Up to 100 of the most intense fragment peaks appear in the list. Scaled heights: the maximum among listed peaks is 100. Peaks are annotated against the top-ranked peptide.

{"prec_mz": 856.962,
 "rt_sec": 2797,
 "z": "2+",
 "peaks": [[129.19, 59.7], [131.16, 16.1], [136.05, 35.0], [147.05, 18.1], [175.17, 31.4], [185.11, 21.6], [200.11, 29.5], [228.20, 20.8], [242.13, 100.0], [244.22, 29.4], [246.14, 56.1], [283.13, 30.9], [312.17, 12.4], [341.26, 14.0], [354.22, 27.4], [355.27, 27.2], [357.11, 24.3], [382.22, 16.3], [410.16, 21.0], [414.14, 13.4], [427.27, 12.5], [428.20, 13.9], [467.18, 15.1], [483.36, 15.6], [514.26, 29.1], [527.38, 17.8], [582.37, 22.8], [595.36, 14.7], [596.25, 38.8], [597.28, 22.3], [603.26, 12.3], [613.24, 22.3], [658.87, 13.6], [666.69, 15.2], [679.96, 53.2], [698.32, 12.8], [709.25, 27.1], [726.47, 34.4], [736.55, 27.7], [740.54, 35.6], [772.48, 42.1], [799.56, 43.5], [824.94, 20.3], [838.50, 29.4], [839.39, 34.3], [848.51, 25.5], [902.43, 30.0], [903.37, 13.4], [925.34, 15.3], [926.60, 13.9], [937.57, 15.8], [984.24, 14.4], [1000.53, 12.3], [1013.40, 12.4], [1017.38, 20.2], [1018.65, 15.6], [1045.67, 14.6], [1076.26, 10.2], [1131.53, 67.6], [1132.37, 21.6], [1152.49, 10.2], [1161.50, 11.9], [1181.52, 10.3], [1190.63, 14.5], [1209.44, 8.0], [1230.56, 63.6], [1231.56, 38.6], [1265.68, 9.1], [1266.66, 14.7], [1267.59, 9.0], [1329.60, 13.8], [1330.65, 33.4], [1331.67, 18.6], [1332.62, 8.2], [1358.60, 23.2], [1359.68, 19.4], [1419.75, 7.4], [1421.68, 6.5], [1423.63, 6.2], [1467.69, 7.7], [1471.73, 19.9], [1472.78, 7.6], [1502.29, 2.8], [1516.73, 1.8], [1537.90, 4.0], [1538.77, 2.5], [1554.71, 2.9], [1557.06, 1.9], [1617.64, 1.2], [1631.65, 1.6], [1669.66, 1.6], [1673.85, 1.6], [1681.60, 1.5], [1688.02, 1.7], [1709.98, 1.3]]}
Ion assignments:
175.17,y1+
246.14,y2+
603.26,y5+
902.43,y8+
1017.38,y9+
1131.53,y10+
1230.56,y11+
1358.60,y12+
679.96,y12++
1471.73,y13+
736.55,y13++
242.13,b2+
483.36,b4+
582.37,b5+
1467.69,b13+
1538.77,b14+
228.20,y2-H2O+
698.32,y6-H2O+
903.37,y8+ iso1
1132.37,y10+ iso1
1231.56,y11+ iso1
1359.68,y12+ iso1
1472.78,y13+ iso1
Sequence: LQIKVNDEGIIEDAR
Chance of being right: 0.99
Other candidates: none in contention
Chemical formula: C73H125N21O26; Calculated monoisotopic mass: 1711.9105 Da; Bond coverage: 9 of 14; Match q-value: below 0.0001; Observed mass: 1711.909 Da; Order not shown by the fragments: L1-Q2, E8-I10, I11-D13

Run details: enzyme=trypsin. Acquisition details: instrument Orbitrap Fusion, fragmentation HCD. Expect fragment mass errors of up to 0.5 m/z.